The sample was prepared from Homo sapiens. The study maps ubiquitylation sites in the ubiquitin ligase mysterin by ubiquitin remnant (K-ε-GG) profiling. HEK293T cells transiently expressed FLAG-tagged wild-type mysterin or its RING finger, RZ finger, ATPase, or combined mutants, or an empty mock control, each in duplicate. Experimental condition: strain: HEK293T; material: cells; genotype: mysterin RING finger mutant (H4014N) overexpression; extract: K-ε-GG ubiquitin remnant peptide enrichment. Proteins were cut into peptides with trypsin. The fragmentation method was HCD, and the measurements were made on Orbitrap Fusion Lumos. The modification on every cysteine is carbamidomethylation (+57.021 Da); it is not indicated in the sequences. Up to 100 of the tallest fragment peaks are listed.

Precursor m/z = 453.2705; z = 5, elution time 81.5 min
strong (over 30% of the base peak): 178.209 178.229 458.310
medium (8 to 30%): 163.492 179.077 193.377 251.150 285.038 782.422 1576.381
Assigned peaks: {"458.31": "y4", "782.42": "b7"}
Peptide call: LLHPPSHWPLIK(gg)ATVGLIR
Confidence in the match: 0.60
Other candidates: n/a
Observed mass: 2261.316 Da